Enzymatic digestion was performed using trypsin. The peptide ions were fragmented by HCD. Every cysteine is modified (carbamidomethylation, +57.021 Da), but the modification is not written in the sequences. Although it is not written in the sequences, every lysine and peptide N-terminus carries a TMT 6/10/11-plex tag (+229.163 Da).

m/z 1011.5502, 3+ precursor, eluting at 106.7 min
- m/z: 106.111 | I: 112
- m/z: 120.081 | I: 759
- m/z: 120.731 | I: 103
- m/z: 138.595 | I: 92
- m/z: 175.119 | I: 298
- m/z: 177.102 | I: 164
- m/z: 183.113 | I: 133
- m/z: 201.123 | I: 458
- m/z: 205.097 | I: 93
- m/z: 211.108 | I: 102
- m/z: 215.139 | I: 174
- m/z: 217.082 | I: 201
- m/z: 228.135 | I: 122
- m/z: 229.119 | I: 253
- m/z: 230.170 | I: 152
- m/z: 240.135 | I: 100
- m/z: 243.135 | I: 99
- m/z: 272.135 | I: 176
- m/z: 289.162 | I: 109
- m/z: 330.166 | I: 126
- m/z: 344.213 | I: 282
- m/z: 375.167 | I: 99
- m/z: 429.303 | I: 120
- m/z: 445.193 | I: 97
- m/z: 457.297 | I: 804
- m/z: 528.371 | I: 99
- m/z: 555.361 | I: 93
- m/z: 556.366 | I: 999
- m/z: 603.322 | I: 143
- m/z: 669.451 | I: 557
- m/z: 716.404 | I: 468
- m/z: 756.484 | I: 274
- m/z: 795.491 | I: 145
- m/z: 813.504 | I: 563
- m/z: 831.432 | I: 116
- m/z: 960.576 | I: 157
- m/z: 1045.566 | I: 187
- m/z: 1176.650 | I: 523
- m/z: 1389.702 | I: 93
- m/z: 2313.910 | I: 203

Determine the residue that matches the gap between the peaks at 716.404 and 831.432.
Gap 115.028: aspartate (D), residue mass 115.027.

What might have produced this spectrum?
NLVLSGFTDIEIIDLDTIDLSNLNR (0.99)

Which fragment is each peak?
120.081,Imm-F
175.119,y1
177.102,int(GF-CO)
183.113,int(LS-H2O)
201.123,int(LS)
205.097,int(GF)
215.139,int(TI)
217.082,int(TD)
228.135,int(NL)
229.119,int(DI)
230.170,tag ion
243.135,int(IE)
272.135,y2-NH3
289.162,y2
330.166,int(TDI)
344.213,b1
429.303,a2
445.193,int(DLDT)
457.297,b2
528.371,a3
556.366,b3
603.322,y5
669.451,b4
716.404,y6
756.484,b5
795.491,b6-H2O
813.504,b6
831.432,y7
960.576,b7
1045.566,y9
1176.650,b9

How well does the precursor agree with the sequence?
Computed m/z 1011.5500, giving +0.2 ppm error.

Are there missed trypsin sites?
Count: 0.

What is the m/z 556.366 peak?
The ion observed at m/z 556.366 is b3. It represents the first 3 residues (NLV), charge 1+.

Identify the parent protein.
SUMO-activating enzyme subunit (Uba2, Q7KJV6), residues 37 to 61.